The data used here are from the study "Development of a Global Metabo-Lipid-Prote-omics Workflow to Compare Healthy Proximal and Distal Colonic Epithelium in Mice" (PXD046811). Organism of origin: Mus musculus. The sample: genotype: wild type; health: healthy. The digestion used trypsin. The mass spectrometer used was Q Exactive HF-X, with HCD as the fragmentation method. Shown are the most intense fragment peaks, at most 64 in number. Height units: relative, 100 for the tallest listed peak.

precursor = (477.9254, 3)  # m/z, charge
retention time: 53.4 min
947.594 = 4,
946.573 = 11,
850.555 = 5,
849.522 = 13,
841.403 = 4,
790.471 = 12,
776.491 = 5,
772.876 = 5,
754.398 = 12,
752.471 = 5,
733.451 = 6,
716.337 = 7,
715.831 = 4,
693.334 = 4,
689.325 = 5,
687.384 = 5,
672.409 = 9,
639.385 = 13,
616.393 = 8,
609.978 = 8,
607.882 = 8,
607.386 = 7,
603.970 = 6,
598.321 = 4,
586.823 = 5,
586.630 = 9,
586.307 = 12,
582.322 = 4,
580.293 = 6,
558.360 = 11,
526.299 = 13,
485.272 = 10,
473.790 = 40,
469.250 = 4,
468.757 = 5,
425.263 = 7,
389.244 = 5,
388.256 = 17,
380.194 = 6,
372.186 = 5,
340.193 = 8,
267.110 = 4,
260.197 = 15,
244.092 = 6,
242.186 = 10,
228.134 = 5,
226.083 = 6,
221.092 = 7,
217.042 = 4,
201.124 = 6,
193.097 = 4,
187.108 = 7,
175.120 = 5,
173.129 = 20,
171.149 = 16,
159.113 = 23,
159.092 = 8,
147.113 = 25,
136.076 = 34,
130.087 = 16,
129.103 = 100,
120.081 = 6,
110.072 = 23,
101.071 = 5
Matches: {"SVKVDC(cam)ANGIGALK": "99%"}
Modifications: carbamidomethylation on C6
Elemental formula: C60H106N18O20S
Calculated mass: 1430.7551 Da
Precursor mass error: -0.5 ppm
Share of listed intensity explained: 33%
Backbone bonds with an ion: 7 of 13
Taxon: Mus musculus
Precursor neutral mass: 1430.754 Da
Residues the ladder does not order: S1-V2, K3-C6, G9-I10, G11-A12
What each peak is: 147.113 y1+ | 260.197 y2+ | 388.256 y4+ | 558.360 y6+ | 672.409 y7+ | 187.108 b2+ | 689.325 b6+ | 129.103 y1-H2O+ | 130.087 y1-NH3+ | 159.113 a2+
Probable co-eluting peptide: LKQDPPIIHELK [z=3] - 242.186 b2+ | 485.272 b4+ | 526.299 y4+ | 582.322 b5+ | 639.385 y5+ | 752.471 y6+ | 849.522 y7+ | 946.573 y8+